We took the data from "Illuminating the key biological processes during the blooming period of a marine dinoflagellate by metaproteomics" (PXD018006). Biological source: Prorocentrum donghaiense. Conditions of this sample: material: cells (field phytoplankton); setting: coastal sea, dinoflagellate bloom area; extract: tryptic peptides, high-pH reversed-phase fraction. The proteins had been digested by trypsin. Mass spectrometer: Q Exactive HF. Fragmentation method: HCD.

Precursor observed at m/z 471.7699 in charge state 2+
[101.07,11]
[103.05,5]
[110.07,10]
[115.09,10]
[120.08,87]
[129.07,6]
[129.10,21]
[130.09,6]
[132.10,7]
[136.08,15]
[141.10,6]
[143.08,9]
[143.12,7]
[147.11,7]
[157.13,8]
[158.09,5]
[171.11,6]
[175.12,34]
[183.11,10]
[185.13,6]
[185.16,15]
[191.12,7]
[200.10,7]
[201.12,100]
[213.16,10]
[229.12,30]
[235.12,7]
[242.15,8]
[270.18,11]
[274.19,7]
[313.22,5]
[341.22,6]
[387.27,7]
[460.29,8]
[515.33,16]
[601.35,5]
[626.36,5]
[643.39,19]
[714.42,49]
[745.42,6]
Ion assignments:
- 175.12: y_1+
- 274.19: y_2+
- 387.27: y_3+
- 515.33: y_4+
- 643.39: y_5+
- 714.42: y_6+
- 229.12: b_2+
- 158.09: y_1-NH3+
- 626.36: y_5-NH3+
- 201.12: a_2+
- 157.13: LA-CO internal
- 185.13: LA internal
- 185.16: LV-CO internal
- 200.10: AQ internal
- 213.16: LV internal
- 242.15: QL internal
- 341.22: QLV internal
- 101.07: imm. Q
Possible sequences:
- DLAQQLVR (confidence 99%)
Modifications: none
Chemical formula: C40H71N13O13
Theoretical neutral mass: 941.5294 Da
Error: -4.4 ppm
Share of listed intensity explained: 57%
Bonds covered: 6 of 7
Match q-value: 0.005
Source protein: Arginine biosynthesis bifunctional protein ArgJ, mitochondrial (PCOR1329_LOCUS8792, A0ABN9Q8D0)